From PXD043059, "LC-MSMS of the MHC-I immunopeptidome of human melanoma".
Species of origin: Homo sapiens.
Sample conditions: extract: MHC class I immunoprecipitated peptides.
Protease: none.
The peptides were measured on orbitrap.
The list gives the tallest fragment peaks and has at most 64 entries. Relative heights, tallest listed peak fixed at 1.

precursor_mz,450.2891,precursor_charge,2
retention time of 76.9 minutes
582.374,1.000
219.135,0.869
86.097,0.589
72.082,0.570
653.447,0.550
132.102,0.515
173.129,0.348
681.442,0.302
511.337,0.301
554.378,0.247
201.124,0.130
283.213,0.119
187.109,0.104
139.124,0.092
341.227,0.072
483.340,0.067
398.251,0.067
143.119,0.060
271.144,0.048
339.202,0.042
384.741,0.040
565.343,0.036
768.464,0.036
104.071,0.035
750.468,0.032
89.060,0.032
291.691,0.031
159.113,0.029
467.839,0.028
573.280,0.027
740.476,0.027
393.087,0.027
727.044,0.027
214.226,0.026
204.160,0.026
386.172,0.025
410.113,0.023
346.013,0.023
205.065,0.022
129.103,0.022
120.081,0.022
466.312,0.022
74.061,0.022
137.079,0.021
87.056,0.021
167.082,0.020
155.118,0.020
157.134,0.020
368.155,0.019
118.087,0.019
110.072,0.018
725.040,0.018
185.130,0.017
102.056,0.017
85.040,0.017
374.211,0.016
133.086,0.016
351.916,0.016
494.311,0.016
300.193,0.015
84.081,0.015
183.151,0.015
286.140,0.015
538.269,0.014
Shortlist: {"RIAGLAVSL": 0.99}
Modifications: none
Monoisotopic mass: 898.5600 Da
Error: +4.0 ppm
Share of listed intensity explained: 79%
Cleavages seen: 6 of 8
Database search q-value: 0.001
Neutral mass: 898.564 Da
Fragment matches:
72.08,imm(V)
86.10,imm(L/I)
132.10,y1
157.13,internal-IA-CO
159.11,internal-VS-CO
185.13,internal-IA
187.11,internal-VS
201.12,y2-H2O
219.14,y2
291.69,b6++
300.19,y3-H2O
341.23,b3
384.74,b8++
398.25,b4
483.34,a5
494.31,b5-NH3
511.34,b5
554.38,a6
565.34,b6-NH3
582.37,b6
653.45,a7
681.44,b7
750.47,b8-H2O